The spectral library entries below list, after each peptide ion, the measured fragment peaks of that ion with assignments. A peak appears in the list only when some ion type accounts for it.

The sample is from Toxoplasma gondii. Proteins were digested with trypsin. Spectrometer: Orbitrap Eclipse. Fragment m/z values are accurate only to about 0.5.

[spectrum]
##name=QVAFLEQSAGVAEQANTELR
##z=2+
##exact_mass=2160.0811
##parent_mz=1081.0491
m/z: 120.14; Int: 417 (F immonium) | m/z: 175.15; Int: 176 (y1+) | m/z: 200.19; Int: 306 (a2+)
m/z: 228.18; Int: 271 (b2+) | m/z: 281.21; Int: 158 (b3-H2O+) | m/z: 288.26; Int: 210 (y2+)
m/z: 299.22; Int: 445 (b3+) | m/z: 428.31; Int: 160 (b4-H2O+) | m/z: 429.27; Int: 396 (b4-NH3+)
m/z: 446.29; Int: 243 (b4+) | m/z: 518.29; Int: 143 (y4+) | m/z: 542.36; Int: 225 (b5-NH3+)
m/z: 632.39; Int: 176 (y5+) | m/z: 671.41; Int: 122 (b6-NH3+) | m/z: 703.48; Int: 241 (y6+)
m/z: 831.59; Int: 350 (y7+) | m/z: 960.59; Int: 327 (y8+) | m/z: 961.54; Int: 115 (y8+ iso1)
m/z: 1031.63; Int: 1000 (y9+ or b10+) | m/z: 1072.43; Int: 354 (precursor-H2O++) | m/z: 1130.73; Int: 237 (y10+ or b11+)
m/z: 1187.72; Int: 942 (y11+) | m/z: 1188.71; Int: 338 (y11+ iso1) | m/z: 1258.72; Int: 573 (y12+)
m/z: 1259.76; Int: 247 (y12+ iso1) | m/z: 1345.80; Int: 843 (y13+) | m/z: 1346.81; Int: 369 (y13+ iso1)
m/z: 1456.87; Int: 211 (y14-NH3+) | m/z: 1473.86; Int: 521 (y14+) | m/z: 1474.84; Int: 242 (y14+ iso1)
m/z: 1585.88; Int: 110 (y15-NH3+) | m/z: 1602.92; Int: 557 (y15+) | m/z: 1603.92; Int: 315 (y15+ iso1)
m/z: 1716.01; Int: 308 (y16+) | m/z: 1717.02; Int: 183 (y16+ iso1) | m/z: 1863.09; Int: 127 (y17+)
Estimated probability: 0.99

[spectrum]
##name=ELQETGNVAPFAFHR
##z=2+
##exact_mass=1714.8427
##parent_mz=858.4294
m/z: 175.15; Int: 329 (y1+) | m/z: 215.19; Int: 142 (a2+) | m/z: 225.14; Int: 136 (b2-H2O+)
m/z: 312.27; Int: 149 (y2+) | m/z: 353.21; Int: 245 (b3-H2O+) | m/z: 459.32; Int: 223 (y3+)
m/z: 482.30; Int: 147 (b4-H2O+) | m/z: 737.58; Int: 165 (y13++) | m/z: 774.50; Int: 1000 (y6+)
m/z: 775.54; Int: 372 (y6+ iso1) | m/z: 845.57; Int: 816 (y7+) | m/z: 846.57; Int: 311 (y7+ iso1)
m/z: 849.66; Int: 404 (precursor-H2O++) | m/z: 944.69; Int: 248 (y8+) | m/z: 945.66; Int: 151 (y8+ iso1)
m/z: 1058.64; Int: 198 (y9+) | m/z: 1115.72; Int: 542 (y10+) | m/z: 1116.77; Int: 283 (y10+ iso1)
m/z: 1216.72; Int: 455 (y11+) | m/z: 1217.78; Int: 241 (y11+ iso1) | m/z: 1345.80; Int: 325 (y12+)
m/z: 1346.81; Int: 224 (y12+ iso1)
Estimated probability: 0.99

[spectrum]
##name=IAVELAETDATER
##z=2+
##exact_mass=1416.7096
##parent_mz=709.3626
m/z: 157.15; Int: 251 (a2+ or y1-H2O+) | m/z: 175.10; Int: 432 (y1+) | m/z: 185.19; Int: 765 (b2+)
m/z: 476.40; Int: 235 (y4+) | m/z: 700.12; Int: 379 (precursor-H2O++) | m/z: 821.49; Int: 616 (y7+)
m/z: 822.51; Int: 252 (y7+ iso1) | m/z: 892.50; Int: 1000 (y8+) | m/z: 1005.67; Int: 245 (y9+)
Estimated probability: 0.99

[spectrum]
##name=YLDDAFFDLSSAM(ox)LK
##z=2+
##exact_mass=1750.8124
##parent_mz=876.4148
m/z: 120.09; Int: 153 (F immonium) | m/z: 249.18; Int: 1000 (a2+) | m/z: 277.21; Int: 342 (b2+)
m/z: 392.23; Int: 248 (b3+) | m/z: 407.29; Int: 193 (y3+) | m/z: 478.35; Int: 180 (y4+)
m/z: 507.27; Int: 253 (b4+) | m/z: 550.37; Int: 230 (a5+) | m/z: 565.38; Int: 257 (y5+)
m/z: 578.29; Int: 221 (b5+) | m/z: 652.47; Int: 472 (y6+) | m/z: 653.50; Int: 139 (y6+ iso1)
m/z: 765.54; Int: 358 (y7+) | m/z: 880.56; Int: 518 (y8+) | m/z: 881.56; Int: 151 (y8+ iso1)
m/z: 1027.63; Int: 924 (y9+) | m/z: 1028.68; Int: 403 (y9+ iso1) | m/z: 1174.75; Int: 676 (y10+)
m/z: 1175.76; Int: 320 (y10+ iso1) | m/z: 1245.77; Int: 237 (y11+) | m/z: 1360.78; Int: 167 (y12+)
m/z: 1475.84; Int: 381 (y13+) | m/z: 1476.86; Int: 282 (y13+ iso1)
Estimated probability: 0.99

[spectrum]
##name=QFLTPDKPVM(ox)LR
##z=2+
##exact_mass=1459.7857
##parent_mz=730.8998
m/z: 248.16; Int: 315 (a2+) | m/z: 258.08; Int: 131 (b2-H2O+) | m/z: 276.13; Int: 284 (b2+)
m/z: 371.23; Int: 158 (b3-H2O+) | m/z: 372.26; Int: 181 (b3-NH3+) | m/z: 389.25; Int: 425 (b3+)
m/z: 473.24; Int: 274 (b4-NH3+) | m/z: 486.42; Int: 462 (y8++) | m/z: 536.94; Int: 251 (y9++)
m/z: 631.42; Int: 283 (y5+) | m/z: 632.36; Int: 113 (y5+ iso1) | m/z: 722.31; Int: 1000 (precursor-H2O++)
m/z: 759.52; Int: 325 (y6+) | m/z: 971.58; Int: 884 (y8+) | m/z: 972.64; Int: 355 (y8+ iso1)
m/z: 1008.64; Int: 162 (b9-H2O+) | m/z: 1072.71; Int: 208 (y9+) | m/z: 1073.69; Int: 144 (y9+ iso1)
m/z: 1185.75; Int: 127 (y10+)
Estimated probability: 0.99

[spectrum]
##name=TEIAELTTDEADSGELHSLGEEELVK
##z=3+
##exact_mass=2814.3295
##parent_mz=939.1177
m/z: 203.13; Int: 197 (a2+) | m/z: 231.07; Int: 774 (b2+) | m/z: 344.20; Int: 357 (b3+)
m/z: 415.30; Int: 208 (b4+) | m/z: 544.31; Int: 161 (b5+) | m/z: 617.46; Int: 136 (y5+)
m/z: 657.44; Int: 504 (b6+) | m/z: 658.45; Int: 176 (b6+ iso1) | m/z: 764.16; Int: 147 (y14++)
m/z: 803.64; Int: 206 (y7+) | m/z: 921.74; Int: 301 (y17++) | m/z: 978.85; Int: 150 (y18++)
m/z: 1003.63; Int: 195 (y9+) | m/z: 1004.59; Int: 145 (y9+ iso1) | m/z: 1029.74; Int: 599 (y19++)
m/z: 1080.40; Int: 1000 (y20++) | m/z: 1136.94; Int: 596 (y21++) | m/z: 1140.64; Int: 195 (y10+)
m/z: 1141.74; Int: 142 (y10+ iso1) | m/z: 1201.44; Int: 395 (y22++) | m/z: 1236.99; Int: 706 (y23++)
m/z: 1293.53; Int: 174 (y24++)
Estimated probability: 0.99